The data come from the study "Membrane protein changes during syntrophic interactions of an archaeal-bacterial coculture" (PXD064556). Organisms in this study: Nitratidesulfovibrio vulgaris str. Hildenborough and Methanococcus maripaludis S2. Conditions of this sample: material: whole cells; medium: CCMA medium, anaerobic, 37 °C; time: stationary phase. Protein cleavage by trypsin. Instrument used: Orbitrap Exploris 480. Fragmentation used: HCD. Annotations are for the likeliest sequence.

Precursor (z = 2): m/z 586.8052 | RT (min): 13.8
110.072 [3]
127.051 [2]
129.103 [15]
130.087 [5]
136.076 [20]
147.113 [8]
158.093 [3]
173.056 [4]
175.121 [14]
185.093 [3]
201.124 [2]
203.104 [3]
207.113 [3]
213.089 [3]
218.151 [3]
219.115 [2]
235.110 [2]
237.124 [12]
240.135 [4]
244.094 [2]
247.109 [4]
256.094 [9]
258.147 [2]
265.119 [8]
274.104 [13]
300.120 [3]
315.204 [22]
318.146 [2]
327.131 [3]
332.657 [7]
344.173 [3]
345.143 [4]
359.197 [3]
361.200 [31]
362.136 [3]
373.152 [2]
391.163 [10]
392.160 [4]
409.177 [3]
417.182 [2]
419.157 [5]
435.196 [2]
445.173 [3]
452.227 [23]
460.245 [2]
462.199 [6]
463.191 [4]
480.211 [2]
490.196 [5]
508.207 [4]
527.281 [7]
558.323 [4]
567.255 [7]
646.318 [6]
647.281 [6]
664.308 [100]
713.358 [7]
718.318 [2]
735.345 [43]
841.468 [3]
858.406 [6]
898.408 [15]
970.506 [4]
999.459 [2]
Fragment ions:
147.113	y1
218.151	y2
315.204	y3
527.281	y5
713.358	y6
841.468	y7
970.506	y8
203.104	b2
460.245	b4
646.318	b5
858.406	b7
129.103	y1-H2O
130.087	y1-NH3
201.124	y2-NH3
185.093	b2-H2O
Candidates, best first:
* TTEKWPDPAK: 0.99
Formula: C53H81N13O17
Monoisotopic mass: 1171.5873 Da
Precursor error: +7.3 ppm
Bonds covered: 7 of 9
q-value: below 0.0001
Observed mass: 1171.596 Da
Order not fixed by the main ion series: P6-D7
Likely co-fragmented peptide: GDTYAPDYNR/2 at m/z 586.26, with b2 173.056, y1 175.121, b3 274.104, y3 452.227, b5 508.207, y4 567.255, y5 664.308, y6 735.345, y7 898.408, y8 999.459